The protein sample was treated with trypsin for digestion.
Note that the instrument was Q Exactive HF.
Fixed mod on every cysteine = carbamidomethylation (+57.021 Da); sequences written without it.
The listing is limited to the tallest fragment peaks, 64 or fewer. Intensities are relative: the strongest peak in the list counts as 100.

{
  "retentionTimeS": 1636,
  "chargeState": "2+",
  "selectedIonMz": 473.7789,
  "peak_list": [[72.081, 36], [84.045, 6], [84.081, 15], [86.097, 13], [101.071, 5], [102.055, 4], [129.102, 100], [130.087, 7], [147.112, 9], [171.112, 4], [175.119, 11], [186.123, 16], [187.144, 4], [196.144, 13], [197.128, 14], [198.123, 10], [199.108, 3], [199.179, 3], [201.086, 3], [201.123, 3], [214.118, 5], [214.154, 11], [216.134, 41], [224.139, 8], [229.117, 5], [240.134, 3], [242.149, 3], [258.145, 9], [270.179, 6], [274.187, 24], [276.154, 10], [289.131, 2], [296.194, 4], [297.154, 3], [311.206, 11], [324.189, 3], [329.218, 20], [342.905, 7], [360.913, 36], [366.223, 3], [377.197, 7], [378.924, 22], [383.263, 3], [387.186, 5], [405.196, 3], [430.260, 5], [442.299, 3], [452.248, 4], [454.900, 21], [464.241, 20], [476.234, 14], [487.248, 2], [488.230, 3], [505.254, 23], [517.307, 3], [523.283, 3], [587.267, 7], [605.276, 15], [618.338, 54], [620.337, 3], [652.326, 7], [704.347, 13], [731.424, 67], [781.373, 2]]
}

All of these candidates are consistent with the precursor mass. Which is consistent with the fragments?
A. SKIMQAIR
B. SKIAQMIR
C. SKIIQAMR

Candidate C. Tally of matched b and y ions: 6 for A, 6 for B and 9 for C.

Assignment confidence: 99%
What each peak is: y6 731.424 | y5 618.338 | b2 216.134 | y4 505.254 | b3 329.218 | imm. K-NH3 84.081 | imm. L/I 86.097 | y1 175.119 | b3-H2O 311.206 | b2-H2O 198.123 | y3 377.197 | imm. Q-NH3 84.045 | y7++ 430.260 | imm. Q 101.071 | y4-NH3 488.230 | b2-NH3 199.108 | b4 442.299 | y2-NH3 289.131